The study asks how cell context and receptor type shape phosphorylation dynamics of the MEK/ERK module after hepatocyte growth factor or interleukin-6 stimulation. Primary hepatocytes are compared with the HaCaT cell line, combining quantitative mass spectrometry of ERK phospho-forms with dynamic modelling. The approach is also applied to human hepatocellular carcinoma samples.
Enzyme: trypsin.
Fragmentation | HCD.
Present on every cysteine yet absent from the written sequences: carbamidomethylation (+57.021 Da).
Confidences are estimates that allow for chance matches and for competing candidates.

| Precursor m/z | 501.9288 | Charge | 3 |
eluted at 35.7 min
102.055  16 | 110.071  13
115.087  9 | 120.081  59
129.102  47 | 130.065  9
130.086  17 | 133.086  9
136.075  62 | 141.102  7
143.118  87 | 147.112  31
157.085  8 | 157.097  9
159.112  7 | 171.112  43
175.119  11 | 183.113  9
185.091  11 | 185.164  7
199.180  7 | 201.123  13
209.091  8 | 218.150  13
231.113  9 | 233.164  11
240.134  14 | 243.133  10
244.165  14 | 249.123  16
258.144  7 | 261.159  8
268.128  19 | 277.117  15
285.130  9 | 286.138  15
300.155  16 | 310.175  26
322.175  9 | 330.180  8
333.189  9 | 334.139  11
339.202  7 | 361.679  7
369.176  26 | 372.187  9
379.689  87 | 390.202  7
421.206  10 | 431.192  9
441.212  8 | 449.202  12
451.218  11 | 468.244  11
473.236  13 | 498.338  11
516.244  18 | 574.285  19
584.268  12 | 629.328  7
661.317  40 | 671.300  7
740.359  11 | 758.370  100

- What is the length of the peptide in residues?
  13 residues in total.

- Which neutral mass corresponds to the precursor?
  First m/z − 1.00728, then × 3: 1502.765 Da.

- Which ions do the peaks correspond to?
  m/z 102.06: E immonium
m/z 120.08: F immonium
m/z 129.10: y1-H2O
m/z 130.09: y1-NH3
m/z 136.08: Y immonium
m/z 143.12: a2
m/z 147.11: y1
m/z 157.10: internal PS-CO
m/z 171.11: b2
m/z 183.11: internal LS-H2O
m/z 185.09: internal PS
m/z 201.12: internal LS
m/z 233.16: internal FL-CO
m/z 243.13: internal LE
m/z 249.12: internal EF-CO
m/z 261.16: internal FL
m/z 268.13: internal PST-H2O
m/z 277.12: internal EF
m/z 286.14: internal PST
m/z 300.16: b3
m/z 310.18: y2
m/z 379.69: y6++
m/z 390.20: internal LEF
m/z 449.20: internal PSTY
m/z 473.24: y3
m/z 574.29: y4
m/z 629.33: b6-H2O
m/z 661.32: y5
m/z 740.36: y6-H2O
m/z 758.37: y6

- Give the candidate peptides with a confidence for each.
  GLEFLSVPSTYYK (firm)